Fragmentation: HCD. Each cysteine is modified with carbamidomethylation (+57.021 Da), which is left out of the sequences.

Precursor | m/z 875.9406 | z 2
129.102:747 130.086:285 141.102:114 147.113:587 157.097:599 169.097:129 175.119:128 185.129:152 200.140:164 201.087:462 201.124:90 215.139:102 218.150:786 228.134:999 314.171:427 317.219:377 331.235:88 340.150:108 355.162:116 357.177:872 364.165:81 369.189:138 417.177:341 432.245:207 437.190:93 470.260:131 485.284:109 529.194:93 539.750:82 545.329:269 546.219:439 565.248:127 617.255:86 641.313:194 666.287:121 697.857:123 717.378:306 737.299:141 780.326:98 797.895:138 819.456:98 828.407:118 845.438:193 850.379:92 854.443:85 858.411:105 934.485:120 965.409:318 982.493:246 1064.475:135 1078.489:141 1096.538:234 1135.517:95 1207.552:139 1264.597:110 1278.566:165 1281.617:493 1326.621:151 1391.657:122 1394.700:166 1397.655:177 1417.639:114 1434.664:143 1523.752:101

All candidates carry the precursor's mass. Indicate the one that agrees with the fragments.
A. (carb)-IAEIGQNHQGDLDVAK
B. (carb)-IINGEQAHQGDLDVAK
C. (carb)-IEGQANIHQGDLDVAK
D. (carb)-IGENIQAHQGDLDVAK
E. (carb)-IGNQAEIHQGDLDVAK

Option A, (carb)-IAEIGQNHQGDLDVAK. Matched b and y ions stand at 20 for A, 11 for B, 11 for C, 11 for D and 11 for E.

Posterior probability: 99%
Identified fragments:
a(1): 129.102
y(1)-NH3: 130.086
y(1): 147.113
b(1): 157.097
a(2): 200.140
int. AE: 201.087
y(2)-NH3: 201.124
y(2): 218.150
b(2): 228.134
int. AEI: 314.171
y(3): 317.219
b(3): 357.177
y(4): 432.245
int. GQNH: 437.190
b(4): 470.260
y(5): 545.329
y(12)^2: 641.313
y(13)^2: 697.857
y(7): 717.378
y(15)^2: 797.895
y(8)-NH3: 828.407
y(8): 845.438
y(9): 982.493
y(10): 1096.538
y(12)-NH3: 1264.597
y(12): 1281.617
y(13): 1394.700
b(13)-NH3: 1417.639
b(13): 1434.664
y(14): 1523.752